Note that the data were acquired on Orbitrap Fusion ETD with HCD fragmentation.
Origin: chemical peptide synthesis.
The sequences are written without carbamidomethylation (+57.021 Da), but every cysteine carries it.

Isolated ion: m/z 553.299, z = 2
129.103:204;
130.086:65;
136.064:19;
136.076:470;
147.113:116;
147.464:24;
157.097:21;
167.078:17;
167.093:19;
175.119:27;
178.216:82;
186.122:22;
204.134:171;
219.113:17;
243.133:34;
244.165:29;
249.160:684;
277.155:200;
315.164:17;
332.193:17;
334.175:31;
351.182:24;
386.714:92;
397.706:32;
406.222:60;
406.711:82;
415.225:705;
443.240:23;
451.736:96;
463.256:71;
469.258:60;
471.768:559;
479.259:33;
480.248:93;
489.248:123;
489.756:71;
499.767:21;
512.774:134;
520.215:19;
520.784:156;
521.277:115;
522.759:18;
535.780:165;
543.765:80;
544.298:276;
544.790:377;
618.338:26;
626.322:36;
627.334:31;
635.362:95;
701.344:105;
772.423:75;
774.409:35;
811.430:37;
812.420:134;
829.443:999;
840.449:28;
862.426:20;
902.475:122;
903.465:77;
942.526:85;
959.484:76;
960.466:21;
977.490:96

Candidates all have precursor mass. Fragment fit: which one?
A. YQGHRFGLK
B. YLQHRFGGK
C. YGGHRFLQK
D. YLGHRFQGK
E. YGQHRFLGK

The peptide is YLGHRFQGK (D).

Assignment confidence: secure, 99%
Annotation: 147.113 y1 +K, 204.134 y2 +G, 332.193 y3 +Q, 479.259 y4 +F, 635.362 y5 +R, 772.423 y6 +H, 386.714 y6²⁺, 829.443 y7 +G, 415.225 y7²⁺, 942.526 y8 +L, 471.768 y8²⁺, 277.155 b2 +YL, 334.175 b3 +G, 627.334 b5 +HR, 774.409 b6 +F, 451.736 b7²⁺ +Q, 959.484 b8 +G, 480.248 b8²⁺, 129.103 y1-H2O, 130.086 y1-NH3, 186.122 y2-H2O, 315.164 y3-NH3, 618.338 y5-NH3, 812.420 y7-NH3, 406.711 y7-NH3²⁺, 463.256 y8-NH3²⁺, 249.160 a2, 544.298 precursor-H2O²⁺, 544.790 precursor-NH3²⁺, 136.076 imm. Y